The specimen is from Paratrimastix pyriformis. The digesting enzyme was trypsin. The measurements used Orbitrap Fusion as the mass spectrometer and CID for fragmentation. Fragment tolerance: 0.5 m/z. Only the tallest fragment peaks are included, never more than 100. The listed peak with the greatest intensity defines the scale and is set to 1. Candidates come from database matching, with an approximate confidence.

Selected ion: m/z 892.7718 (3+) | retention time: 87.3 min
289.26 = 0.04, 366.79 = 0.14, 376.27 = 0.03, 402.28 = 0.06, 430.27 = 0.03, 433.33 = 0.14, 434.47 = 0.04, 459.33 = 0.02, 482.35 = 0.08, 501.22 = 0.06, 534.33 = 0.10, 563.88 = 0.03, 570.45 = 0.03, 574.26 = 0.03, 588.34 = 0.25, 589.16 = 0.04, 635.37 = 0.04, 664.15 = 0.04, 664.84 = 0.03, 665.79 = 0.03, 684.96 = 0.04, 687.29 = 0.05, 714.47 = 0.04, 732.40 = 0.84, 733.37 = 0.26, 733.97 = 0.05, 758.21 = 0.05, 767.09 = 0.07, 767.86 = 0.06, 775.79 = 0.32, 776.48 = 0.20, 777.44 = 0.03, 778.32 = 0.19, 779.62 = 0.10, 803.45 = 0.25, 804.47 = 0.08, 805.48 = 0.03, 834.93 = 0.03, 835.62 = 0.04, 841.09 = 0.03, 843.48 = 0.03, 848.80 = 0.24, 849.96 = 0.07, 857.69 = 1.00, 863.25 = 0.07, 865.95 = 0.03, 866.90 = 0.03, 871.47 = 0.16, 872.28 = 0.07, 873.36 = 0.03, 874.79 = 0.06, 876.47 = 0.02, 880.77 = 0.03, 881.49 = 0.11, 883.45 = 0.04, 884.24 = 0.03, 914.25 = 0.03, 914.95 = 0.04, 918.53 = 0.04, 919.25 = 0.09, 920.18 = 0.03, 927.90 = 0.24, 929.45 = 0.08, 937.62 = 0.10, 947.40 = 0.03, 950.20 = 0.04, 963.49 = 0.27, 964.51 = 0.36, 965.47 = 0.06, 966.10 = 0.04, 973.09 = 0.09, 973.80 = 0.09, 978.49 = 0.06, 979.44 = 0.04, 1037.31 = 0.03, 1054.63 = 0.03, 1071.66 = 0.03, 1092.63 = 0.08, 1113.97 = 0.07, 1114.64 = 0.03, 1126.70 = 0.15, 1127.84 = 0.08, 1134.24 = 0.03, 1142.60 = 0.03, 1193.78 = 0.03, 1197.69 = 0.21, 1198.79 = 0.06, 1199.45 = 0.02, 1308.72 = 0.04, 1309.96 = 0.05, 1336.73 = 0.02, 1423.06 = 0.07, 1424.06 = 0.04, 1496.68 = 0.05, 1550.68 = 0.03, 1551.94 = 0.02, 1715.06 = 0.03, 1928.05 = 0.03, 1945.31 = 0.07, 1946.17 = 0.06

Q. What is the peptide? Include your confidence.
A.
1) [TMT6plex]-AEAYNISNTDNQYC[Carbamidomethyl]APTTGK[TMT6plex] (99%)

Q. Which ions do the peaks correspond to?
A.
mz,ion
366.79,y5²⁺
376.27,y1
430.27,b2
433.33,y2
434.47,y2 iso1
482.35,y7²⁺
501.22,b3
534.33,y3
563.88,y8²⁺
635.37,y4
684.96,y10²⁺
714.47,y5-H2O
732.40,y5
733.37,y5 iso1
775.79,b12²⁺
778.32,b5
803.45,y6
804.47,y6 iso1
848.80,b13-H2O²⁺ or b13-NH3²⁺
857.69,b13²⁺
937.62,b14²⁺
963.49,y7
973.09,b15²⁺
978.49,b7
979.44,b7 iso1
1092.63,b8
1126.70,y8
1127.84,y8 iso1
1308.72,b10
1550.68,b12

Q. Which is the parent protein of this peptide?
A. DNA-directed RNA polymerase subunit (PAPYR_4329, A0ABQ8UK52), residues 742 to 761.